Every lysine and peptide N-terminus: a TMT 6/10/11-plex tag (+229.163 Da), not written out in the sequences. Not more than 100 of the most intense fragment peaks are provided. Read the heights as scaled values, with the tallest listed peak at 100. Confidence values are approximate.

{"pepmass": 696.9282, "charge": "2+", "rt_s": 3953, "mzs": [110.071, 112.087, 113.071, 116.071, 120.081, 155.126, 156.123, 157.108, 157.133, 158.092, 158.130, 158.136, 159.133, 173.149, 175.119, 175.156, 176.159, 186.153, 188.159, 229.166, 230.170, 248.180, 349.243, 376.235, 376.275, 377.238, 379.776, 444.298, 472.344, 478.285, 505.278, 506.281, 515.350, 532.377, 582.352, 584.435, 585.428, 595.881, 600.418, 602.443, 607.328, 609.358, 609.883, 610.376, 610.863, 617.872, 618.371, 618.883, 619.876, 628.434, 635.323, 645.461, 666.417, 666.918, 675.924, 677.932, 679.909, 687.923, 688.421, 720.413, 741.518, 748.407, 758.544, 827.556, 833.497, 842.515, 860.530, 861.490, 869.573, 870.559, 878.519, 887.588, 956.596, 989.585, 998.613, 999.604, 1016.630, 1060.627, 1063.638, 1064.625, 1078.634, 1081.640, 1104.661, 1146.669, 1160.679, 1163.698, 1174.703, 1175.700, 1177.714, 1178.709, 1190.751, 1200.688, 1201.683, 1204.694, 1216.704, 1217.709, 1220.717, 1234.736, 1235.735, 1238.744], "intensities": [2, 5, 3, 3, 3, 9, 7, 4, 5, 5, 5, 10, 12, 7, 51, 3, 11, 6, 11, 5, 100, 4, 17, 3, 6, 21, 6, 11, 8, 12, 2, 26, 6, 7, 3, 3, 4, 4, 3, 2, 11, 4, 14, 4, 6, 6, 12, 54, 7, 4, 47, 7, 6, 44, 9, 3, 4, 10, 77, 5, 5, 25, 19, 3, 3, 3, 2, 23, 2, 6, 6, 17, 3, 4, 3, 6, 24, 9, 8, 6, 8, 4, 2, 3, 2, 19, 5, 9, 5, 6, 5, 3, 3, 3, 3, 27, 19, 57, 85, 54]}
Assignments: [(112.09, "immonium R-NH3"), (120.08, "immonium F"), (157.11, "y1-H2O"), (158.09, "y1-NH3"), (175.12, "y1"), (230.17, "intact tag"), (349.24, "a1"), (377.24, "b1"), (379.78, "y4^2+"), (444.30, "y5^2+"), (478.29, "a2"), (506.28, "b2"), (515.35, "y2-NH3"), (532.38, "y2"), (584.44, "ILK internal"), (607.33, "a3"), (609.88, "b6^2+"), (628.43, "y3-NH3"), (635.32, "b3"), (645.46, "y3"), (687.92, "precursor-H2O^2+"), (688.42, "precursor-NH3^2+"), (720.41, "a4"), (741.52, "y4-NH3"), (748.41, "b4"), (758.54, "y4"), (833.50, "a5"), (861.49, "b5"), (869.57, "y5-H2O"), (870.56, "y5-NH3"), (887.59, "y5"), (998.61, "y6-H2O"), (999.60, "y6-NH3"), (1016.63, "y6")]
Peptide: FEEILKR, 99%
Formula: C59[13C]8H111N13[15N]2O16 | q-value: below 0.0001 | Protein match: Creatine kinase M-type (CKM, F7BR99) | Species: Equus caballus | Neutral mass: 1391.842 Da | Order not fixed by the main ion series: none

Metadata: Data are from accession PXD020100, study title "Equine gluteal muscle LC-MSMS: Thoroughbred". Sample source (organism): Equus caballus. Sample conditions: strain: Thoroughbred; material: gluteus medius muscle; mixed groups: 5 RER-susceptible and 5 control horses in one TMT11 multiplex. Proteins were digested with trypsin. For these measurements the instrument was Q Exactive HF.